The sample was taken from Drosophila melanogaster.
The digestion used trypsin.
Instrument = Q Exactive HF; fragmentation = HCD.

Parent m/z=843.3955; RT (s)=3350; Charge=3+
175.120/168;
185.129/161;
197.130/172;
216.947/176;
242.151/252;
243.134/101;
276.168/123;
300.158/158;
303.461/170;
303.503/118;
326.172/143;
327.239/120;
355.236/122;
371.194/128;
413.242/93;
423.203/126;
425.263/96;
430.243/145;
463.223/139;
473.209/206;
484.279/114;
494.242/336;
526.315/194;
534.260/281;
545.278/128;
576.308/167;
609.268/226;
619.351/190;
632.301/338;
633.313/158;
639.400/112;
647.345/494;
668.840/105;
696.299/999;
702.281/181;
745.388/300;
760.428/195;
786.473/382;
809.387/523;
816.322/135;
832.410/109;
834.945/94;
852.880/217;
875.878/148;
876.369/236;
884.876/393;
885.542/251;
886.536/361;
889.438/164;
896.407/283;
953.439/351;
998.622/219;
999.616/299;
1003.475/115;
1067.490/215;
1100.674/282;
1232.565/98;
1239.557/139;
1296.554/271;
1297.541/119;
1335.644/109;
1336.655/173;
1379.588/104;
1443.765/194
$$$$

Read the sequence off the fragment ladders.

The precursor at m/z 843.3955 with charge 3+ has a neutral mass of 2527.165 Da.

With water plus a proton (19.018) as the starting point, the y ladder from the C-terminus reads:
y1 175.120: +156.102 = R
y2 276.168: +101.048 = T
y3 423.203: +147.035 = M(+15.99)
y4 494.242: +71.039 = A
y5 609.268: +115.026 = D
y6 696.299: +87.031 = S
y7 809.387: +113.088 = L/I
y8 896.407: +87.020 = S
y9 953.439: +57.032 = G
y10 1067.490: +114.051 = N
y ion 1296.554: +229.064 = a mass that would fit D + N
Subtract the last y ion from the whole peptide (MH+): 1231.62 = an unassigned stretch

Stepping through the b ions from the N-terminus, beginning from a proton (1.007):
b2 185.129: +184.122 = a mass that would fit A + L/I
b3 242.151: +57.022 = G
b4 355.236: +113.085 = L/I
b5 484.279: +129.043 = E
b6 647.345: +163.066 = Y
b7 760.428: +113.083 = L/I

Given the precursor mass, the b ion at 760.428 and the y ion at 1296.554 break bonds that are 472.20 apart: an unassigned stretch

Sequence with mass gaps: (184.122 Da)GLEYL(472.20 Da)(229.064 Da)NGSLSDAM[Oxidation]TR. Each L may be isoleucine.

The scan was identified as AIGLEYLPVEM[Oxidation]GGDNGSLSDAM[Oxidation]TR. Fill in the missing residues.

184.122 = AI (calculated 184.121)
472.20 = PVEM[Oxidation] (calculated 472.199)
229.064 = GGD (calculated 229.070)
Whole peptide: calculated 2527.157 Da, measured 2527.165.

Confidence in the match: 99%
What each peak is: 175.120 -> y1, 185.129 -> b2, 197.130 -> int PV, 242.151 -> b3, 243.134 -> int LE, 276.168 -> y2, 300.158 -> int GLE, 326.172 -> int PVE, 327.239 -> a4, 355.236 -> b4, 413.242 -> int IGLE, 423.203 -> y3, 430.243 -> y4-64, 463.223 -> int GLEY, 473.209 -> int PVEM[Oxidation], 484.279 -> b5, 494.242 -> y4, 609.268 -> y5, 619.351 -> a6, 632.301 -> y6-64, 647.345 -> b6, 696.299 -> y6, 745.388 -> y7-64, 760.428 -> b7, 809.387 -> y7, 852.880 -> y17-64^2, 875.878 -> y17-18^2, 876.369 -> y17-17^2, 884.876 -> y17^2, 889.438 -> y9-64, 896.407 -> y8, 953.439 -> y9, 1067.490 -> y10, 1296.554 -> y13, 1379.588 -> y14-64